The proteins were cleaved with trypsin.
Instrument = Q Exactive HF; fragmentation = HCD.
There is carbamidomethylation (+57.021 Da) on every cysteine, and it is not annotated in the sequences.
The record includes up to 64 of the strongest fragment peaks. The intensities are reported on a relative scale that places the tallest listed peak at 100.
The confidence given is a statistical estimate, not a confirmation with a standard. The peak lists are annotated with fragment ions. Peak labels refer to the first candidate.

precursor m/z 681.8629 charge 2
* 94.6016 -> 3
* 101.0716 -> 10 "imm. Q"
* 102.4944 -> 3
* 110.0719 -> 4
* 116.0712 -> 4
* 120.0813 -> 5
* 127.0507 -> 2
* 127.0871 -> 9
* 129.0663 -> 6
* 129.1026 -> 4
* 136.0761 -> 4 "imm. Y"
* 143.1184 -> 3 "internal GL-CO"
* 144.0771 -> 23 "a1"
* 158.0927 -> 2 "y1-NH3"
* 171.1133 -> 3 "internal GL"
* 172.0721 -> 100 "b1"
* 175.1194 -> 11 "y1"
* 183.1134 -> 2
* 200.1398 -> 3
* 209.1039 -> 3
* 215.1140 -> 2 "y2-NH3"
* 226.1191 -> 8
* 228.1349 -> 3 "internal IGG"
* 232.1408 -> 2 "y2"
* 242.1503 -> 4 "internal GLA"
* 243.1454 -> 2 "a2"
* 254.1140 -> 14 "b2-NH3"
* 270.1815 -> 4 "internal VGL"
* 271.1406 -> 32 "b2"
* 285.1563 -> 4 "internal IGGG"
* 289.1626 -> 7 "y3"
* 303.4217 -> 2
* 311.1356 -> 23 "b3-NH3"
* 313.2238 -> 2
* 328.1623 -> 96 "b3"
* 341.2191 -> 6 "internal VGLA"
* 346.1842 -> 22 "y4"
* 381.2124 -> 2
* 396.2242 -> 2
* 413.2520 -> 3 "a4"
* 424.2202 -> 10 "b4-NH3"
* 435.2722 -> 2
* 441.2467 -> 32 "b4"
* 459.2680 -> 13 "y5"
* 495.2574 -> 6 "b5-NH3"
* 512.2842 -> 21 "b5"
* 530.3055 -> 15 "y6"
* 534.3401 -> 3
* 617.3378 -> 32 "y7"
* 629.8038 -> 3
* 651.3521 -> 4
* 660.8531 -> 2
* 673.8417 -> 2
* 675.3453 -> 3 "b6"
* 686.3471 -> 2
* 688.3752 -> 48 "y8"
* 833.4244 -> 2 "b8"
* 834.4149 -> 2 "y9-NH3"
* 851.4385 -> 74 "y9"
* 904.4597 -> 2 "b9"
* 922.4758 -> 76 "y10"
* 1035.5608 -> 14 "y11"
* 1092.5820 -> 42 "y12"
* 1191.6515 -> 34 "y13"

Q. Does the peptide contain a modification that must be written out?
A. Yes. What should be reported: carbamylation on the N-terminus.

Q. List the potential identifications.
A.
  [+43.0058]-QVGLAYASAIGGGR | 0.90

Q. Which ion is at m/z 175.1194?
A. The peak at m/z 175.1194 is the ion y1, which here means the last residue (R), charge 1+.

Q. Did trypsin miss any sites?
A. Zero.